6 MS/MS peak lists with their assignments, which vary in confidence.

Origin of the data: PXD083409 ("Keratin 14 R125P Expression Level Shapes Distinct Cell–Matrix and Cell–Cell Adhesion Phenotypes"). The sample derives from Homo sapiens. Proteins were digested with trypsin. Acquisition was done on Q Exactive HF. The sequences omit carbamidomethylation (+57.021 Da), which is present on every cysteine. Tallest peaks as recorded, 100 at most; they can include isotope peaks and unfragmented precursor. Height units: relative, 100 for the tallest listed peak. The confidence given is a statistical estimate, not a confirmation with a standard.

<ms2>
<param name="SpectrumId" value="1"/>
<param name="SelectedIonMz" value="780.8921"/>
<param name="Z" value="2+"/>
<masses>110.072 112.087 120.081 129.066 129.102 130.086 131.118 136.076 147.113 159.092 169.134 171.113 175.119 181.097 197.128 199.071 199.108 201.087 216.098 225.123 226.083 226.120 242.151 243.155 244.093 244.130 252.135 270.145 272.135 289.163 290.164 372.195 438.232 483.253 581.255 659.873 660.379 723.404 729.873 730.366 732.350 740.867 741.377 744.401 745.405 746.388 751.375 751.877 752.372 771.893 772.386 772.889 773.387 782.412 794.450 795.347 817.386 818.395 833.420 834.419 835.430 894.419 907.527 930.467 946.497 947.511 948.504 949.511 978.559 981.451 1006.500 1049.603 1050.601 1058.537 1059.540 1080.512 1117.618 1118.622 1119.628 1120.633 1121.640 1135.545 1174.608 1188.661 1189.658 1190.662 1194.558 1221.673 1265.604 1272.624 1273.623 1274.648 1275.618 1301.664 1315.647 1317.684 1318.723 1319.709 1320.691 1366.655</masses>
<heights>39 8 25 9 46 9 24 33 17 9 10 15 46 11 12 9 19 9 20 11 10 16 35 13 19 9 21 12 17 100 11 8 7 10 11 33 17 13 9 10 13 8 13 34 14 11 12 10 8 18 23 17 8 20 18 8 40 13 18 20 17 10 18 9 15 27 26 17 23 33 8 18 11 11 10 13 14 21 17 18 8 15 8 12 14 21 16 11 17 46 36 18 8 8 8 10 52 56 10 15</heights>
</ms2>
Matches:
  (ac)-NLREFDLQVDNR, 85%
  something else, 15%
From protein: Laminin subunit gamma-2 (LAMC2, Q13753)
Species: Homo sapiens
Ions assigned: {"175.119": "y1", "289.163": "y2", "744.401": "y6", "1006.500": "y8", "1135.545": "y9", "270.145": "b2", "817.386": "b6", "930.467": "b7", "1058.537": "b8", "1272.624": "b10", "272.135": "y2-NH3", "252.135": "b2-H2O", "129.066": "a1", "242.151": "a2", "771.893": "parent-H2O^2", "772.386": "parent-NH3^2", "112.087": "Imm-R-NH3", "120.081": "Imm-F", "243.155": "a2 M+1", "290.164": "y2 M+1", "745.405": "y6 M+1", "772.889": "parent-NH3^2 M+1", "773.387": "parent-NH3^2 M+2", "818.395": "b6 M+1", "1059.540": "b8 M+1", "1273.623": "b10 M+1"}

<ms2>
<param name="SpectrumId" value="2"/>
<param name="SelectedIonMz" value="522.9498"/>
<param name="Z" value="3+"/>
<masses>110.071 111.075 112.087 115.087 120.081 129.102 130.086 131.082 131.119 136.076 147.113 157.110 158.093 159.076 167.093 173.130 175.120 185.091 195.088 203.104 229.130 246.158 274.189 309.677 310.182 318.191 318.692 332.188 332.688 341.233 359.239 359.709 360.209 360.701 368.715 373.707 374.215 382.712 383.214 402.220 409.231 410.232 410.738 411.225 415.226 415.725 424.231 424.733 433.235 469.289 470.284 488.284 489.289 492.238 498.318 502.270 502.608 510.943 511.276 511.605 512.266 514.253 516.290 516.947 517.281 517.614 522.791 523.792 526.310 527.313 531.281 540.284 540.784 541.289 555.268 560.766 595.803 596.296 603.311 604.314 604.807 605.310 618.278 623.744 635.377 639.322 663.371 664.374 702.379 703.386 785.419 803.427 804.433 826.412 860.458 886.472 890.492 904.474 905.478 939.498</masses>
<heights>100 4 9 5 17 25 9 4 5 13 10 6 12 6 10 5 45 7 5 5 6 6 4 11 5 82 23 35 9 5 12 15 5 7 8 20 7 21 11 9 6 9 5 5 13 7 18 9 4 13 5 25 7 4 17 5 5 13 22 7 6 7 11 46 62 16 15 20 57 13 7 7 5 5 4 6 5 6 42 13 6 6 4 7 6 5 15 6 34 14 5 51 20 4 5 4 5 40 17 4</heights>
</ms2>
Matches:
  RLAQGHTTVDELAR, 99%
From protein: Plectin (PLEC, Q15149)
Species: Homo sapiens
Ions assigned: {"175.120": "y1", "246.158": "y2", "359.239": "y3", "488.284": "y4", "603.311": "y5", "702.379": "y6", "803.427": "y7", "402.220": "y7^2", "904.474": "y8", "341.233": "b3", "469.289": "b4", "526.310": "b5", "663.371": "b6", "332.188": "b6^2", "382.712": "b7^2", "433.235": "b8^2", "540.284": "b10^2", "604.807": "b11^2", "157.110": "y1-H2O", "158.093": "y1-NH3", "229.130": "y2-NH3", "785.419": "y7-H2O", "886.472": "y8-H2O", "512.266": "y9-H2O^2", "373.707": "b7-H2O^2", "424.231": "b8-H2O^2", "531.281": "b10-H2O^2", "595.803": "b11-H2O^2", "596.296": "b11-NH3^2", "498.318": "a5", "635.377": "a6", "516.947": "parent-H2O^3", "517.281": "parent-NH3^3", "167.093": "int. GH-CO", "185.091": "int. TT-H2O", "195.088": "int. GH", "203.104": "int. TT", "110.071": "Imm-H", "112.087": "Imm-R-NH3", "111.075": "Imm-H M+1", "332.688": "b6^2 M+1", "383.214": "b7^2 M+1", "424.733": "b8-H2O^2 M+1", "489.289": "y4 M+1", "517.614": "parent-NH3^3 M+1", "527.313": "b5 M+1", "540.784": "b10^2 M+1", "541.289": "b10^2 M+2", "604.314": "y5 M+1", "605.310": "b11^2 M+1", "664.374": "b6 M+1", "703.386": "y6 M+1", "804.433": "y7 M+1", "905.478": "y8 M+1"}

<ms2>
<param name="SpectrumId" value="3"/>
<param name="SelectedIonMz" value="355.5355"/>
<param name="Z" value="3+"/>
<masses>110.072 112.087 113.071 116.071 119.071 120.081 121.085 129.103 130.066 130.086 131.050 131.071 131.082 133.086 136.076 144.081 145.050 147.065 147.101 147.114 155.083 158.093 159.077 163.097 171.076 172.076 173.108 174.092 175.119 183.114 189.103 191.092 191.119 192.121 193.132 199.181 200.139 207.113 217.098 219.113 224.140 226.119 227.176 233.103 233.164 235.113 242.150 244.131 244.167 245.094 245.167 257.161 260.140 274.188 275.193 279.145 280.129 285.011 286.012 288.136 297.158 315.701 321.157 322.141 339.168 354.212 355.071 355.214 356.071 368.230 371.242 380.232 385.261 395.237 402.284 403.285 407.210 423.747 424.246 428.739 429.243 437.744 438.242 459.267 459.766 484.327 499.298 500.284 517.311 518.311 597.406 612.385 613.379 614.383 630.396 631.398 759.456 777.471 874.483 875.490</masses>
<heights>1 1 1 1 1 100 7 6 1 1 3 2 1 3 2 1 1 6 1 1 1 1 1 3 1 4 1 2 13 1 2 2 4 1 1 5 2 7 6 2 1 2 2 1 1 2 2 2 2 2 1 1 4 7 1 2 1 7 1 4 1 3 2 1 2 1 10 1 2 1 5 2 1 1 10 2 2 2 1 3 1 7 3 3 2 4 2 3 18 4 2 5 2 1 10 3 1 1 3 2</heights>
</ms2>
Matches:
  FAS(-h2o)FIDKVR, 30%
  something else, 70%
Ions assigned: {"175.119": "y1", "274.188": "y2", "402.284": "y3", "517.311": "y4", "630.396": "y5", "315.701": "y5^2", "777.471": "y6", "423.747": "y7^2", "459.267": "y8^2", "219.113": "b2", "288.136": "b3", "158.093": "y1-NH3", "257.161": "y2-NH3", "385.261": "y3-NH3", "193.132": "y3-NH3^2", "499.298": "y4-H2O", "500.284": "y4-NH3", "612.385": "y5-H2O", "759.456": "y6-H2O", "380.232": "y6-H2O^2", "191.119": "a2", "260.140": "a3", "189.103": "int. S(-h2o)F-CO", "217.098": "int. S(-h2o)F", "244.131": "int. DK", "112.087": "Imm-R-NH3", "120.081": "Imm-F", "121.085": "Imm-F M+1", "192.121": "a2 M+1", "275.193": "y2 M+1", "403.285": "y3 M+1", "424.246": "y7^2 M+1", "459.766": "y8^2 M+1", "518.311": "y4 M+1", "631.398": "y5 M+1"}

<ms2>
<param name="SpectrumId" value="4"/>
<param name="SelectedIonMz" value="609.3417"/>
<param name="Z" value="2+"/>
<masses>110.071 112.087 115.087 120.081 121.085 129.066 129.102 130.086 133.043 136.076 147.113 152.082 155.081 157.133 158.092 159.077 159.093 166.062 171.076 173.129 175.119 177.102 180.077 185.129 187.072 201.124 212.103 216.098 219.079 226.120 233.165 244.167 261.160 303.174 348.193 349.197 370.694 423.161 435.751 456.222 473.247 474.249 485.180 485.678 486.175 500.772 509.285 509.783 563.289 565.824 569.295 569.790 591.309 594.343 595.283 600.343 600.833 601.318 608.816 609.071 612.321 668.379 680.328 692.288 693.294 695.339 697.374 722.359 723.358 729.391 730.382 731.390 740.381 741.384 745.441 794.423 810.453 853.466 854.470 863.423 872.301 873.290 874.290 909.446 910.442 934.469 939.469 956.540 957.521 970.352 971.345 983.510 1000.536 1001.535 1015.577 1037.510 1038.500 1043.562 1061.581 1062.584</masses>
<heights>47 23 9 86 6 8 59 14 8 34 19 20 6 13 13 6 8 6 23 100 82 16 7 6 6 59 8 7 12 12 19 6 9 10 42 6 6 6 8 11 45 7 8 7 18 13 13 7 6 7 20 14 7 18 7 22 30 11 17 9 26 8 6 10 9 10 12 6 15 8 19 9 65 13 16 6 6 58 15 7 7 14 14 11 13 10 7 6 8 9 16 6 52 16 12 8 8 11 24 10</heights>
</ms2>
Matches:
  SLFLQRPNSR, 99%
From protein: Laminin subunit alpha-3 (LAMA3, Q16787)
Species: Homo sapiens
Ions assigned: {"175.119": "y1", "473.247": "y4", "435.751": "y7^2", "509.285": "y8^2", "565.824": "y9^2", "201.124": "b2", "348.193": "b3", "745.441": "b6", "956.540": "b8", "1043.562": "b9", "158.092": "y1-NH3", "456.222": "y4-NH3", "612.321": "y5-NH3", "740.381": "y6-NH3", "370.694": "y6-NH3^2", "853.466": "y7-NH3", "1000.536": "y8-NH3", "500.772": "y8-NH3^2", "173.129": "a2", "1015.577": "a9", "600.343": "parent-H2O^2", "600.833": "parent-NH3^2", "212.103": "int. PN", "233.165": "int. LF-CO", "261.160": "int. LF", "112.087": "Imm-R-NH3", "120.081": "Imm-F", "121.085": "Imm-F M+1", "349.197": "b3 M+1", "474.249": "y4 M+1", "509.783": "y8^2 M+1", "741.384": "y6-NH3 M+1", "854.470": "y7-NH3 M+1", "1001.535": "y8-NH3 M+1"}

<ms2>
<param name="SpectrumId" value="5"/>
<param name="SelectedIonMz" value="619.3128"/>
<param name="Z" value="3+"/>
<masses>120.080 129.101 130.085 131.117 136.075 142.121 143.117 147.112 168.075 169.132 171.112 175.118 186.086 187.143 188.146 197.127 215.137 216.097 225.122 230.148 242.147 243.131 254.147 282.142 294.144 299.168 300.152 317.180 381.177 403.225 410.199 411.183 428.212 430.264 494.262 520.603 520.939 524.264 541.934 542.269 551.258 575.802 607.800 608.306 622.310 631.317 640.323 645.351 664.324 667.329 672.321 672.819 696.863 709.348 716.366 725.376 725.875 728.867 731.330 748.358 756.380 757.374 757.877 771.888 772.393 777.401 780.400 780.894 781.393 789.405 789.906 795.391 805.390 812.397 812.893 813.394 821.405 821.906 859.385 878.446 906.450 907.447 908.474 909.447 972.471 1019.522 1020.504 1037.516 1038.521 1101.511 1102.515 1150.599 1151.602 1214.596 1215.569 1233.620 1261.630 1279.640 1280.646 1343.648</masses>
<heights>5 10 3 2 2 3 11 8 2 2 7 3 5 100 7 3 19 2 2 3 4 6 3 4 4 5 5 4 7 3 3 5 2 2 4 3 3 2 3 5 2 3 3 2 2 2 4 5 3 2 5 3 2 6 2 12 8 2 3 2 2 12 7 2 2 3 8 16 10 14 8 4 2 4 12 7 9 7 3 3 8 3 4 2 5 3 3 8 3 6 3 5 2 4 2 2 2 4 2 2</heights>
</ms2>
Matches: no peptide assigned

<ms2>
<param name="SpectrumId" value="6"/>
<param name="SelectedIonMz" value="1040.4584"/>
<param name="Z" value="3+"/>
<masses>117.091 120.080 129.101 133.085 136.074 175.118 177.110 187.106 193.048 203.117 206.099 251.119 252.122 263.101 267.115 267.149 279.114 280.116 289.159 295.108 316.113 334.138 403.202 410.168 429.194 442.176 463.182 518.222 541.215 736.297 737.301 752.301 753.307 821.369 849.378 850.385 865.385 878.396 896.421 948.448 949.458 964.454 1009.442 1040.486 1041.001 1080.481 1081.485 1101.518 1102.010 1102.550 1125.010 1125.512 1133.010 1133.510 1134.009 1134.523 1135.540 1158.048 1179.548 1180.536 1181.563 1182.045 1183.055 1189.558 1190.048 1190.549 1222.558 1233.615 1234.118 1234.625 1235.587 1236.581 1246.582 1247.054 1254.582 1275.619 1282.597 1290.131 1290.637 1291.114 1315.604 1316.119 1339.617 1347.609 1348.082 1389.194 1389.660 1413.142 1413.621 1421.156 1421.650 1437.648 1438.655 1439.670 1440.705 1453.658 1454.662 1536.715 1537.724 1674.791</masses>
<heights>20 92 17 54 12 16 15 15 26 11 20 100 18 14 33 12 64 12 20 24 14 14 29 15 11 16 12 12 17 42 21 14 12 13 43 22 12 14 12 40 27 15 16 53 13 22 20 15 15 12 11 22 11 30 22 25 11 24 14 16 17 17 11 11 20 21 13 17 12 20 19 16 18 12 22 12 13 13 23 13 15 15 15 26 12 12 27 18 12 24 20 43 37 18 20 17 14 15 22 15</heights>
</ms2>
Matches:
  M(ox)FFDAELSQMQ(deam)THVSDTSVVLSMDNNR, 50%
  MFFDAELSQM(ox)Q(deam)THVSDTSVVLSMDNNR, 20%
  MFFDAELSQM(ox)QTHVSDTSVVLSMDNNR at M+1, 20%
From protein: Keratin, type II cytoskeletal 5 (KRT5, P13647)
Species: Homo sapiens
Ions assigned (top candidate): {"175.118": "y1", "289.159": "y2", "403.202": "y3", "518.222": "y4", "736.297": "y6", "849.378": "y7", "948.448": "y8", "1235.587": "y11", "1437.648": "y13", "1536.715": "y14", "1125.512": "y20^2", "1182.045": "y21^2", "1246.582": "y22^2", "1339.617": "y24^2", "1413.142": "y25^2", "295.108": "b2", "442.176": "b3", "1009.442": "y18-NH3^2", "267.115": "a2", "316.113": "int. DAE", "334.138": "int. FDA", "410.168": "int. FFD", "429.194": "int. DAEL", "463.182": "int. FDAE", "120.080": "Imm-F", "737.301": "y6 M+1", "850.385": "y7 M+1", "949.458": "y8 M+1", "1236.581": "y11 M+1", "1438.655": "y13 M+1", "1439.670": "y13 M+2", "1537.724": "y14 M+1"}